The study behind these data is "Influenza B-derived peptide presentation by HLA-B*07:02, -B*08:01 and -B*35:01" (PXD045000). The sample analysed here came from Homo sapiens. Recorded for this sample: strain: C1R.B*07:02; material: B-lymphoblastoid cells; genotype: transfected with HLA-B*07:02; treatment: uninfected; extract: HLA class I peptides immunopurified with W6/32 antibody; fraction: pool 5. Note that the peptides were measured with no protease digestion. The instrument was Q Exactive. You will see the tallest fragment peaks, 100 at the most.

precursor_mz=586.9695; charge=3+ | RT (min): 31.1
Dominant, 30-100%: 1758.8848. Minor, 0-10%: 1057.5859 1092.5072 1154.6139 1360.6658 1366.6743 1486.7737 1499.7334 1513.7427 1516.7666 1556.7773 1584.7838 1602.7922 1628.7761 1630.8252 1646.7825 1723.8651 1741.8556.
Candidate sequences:
* LERYIYNREEFAR - 0.90
PTMs: none; Formula: C79H119N23O23; Mass error: +1.0 ppm; Cleavages seen: 5 of 12; Organism: Homo sapiens; Precursor neutral mass: 1757.887 Da; Residues the ladder does not order: L1-E2, Y4-E10
Peak assignments: 1360.6658 is y_10, 1516.7666 is y_11, 1366.6743 is b_10, 1513.7427 is b_11, 1584.7838 is b_12, 1499.7334 is y_11-NH3, 1628.7761 is y_12-NH3, 1556.7773 is a_12, 1758.8848 is parent